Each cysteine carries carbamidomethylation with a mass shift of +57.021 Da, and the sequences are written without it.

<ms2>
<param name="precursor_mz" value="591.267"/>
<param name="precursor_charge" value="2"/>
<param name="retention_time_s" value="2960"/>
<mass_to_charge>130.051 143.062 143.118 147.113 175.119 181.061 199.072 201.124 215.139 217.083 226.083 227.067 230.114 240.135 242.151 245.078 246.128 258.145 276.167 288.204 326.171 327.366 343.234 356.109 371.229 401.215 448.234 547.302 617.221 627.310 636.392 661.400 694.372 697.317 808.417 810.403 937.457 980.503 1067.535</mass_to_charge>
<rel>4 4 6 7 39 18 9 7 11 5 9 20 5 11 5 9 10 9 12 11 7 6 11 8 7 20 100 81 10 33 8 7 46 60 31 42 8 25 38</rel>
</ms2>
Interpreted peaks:
* 175.119 = y(1) +R
* 288.204 = y(2) +I
* 448.234 = y(3) +C
* 547.302 = y(4) +V
* 694.372 = y(5) +F
* 808.417 = y(6) +N
* 937.457 = y(7) +E
* 245.078 = b(2) +ED
* 227.067 = b(2)-H2O
* 356.109 = b(3)-H2O
* 617.221 = b(5)-H2O
* 217.083 = a(2)
Interpretation: EDENFVCIR, 99%
Formula: C49H76N14O18S | Monoisotopic mass: 1180.5183 Da | Bonds covered: 7 of 8 | Protein match: Obscurin (Obscn, A2AAJ9) | Organism: Mus musculus | Observed mass: 1180.519 Da | Order taken from the database: E1-D2

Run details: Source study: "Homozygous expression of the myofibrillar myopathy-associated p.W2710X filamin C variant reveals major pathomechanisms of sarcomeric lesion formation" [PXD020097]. Sample species: Mus musculus. Experimental condition: material: soleus muscle fiber sarcoplasm, laser-microdissected; extract: tryptic digest. Digest: trypsin. The data come from Q Exactive.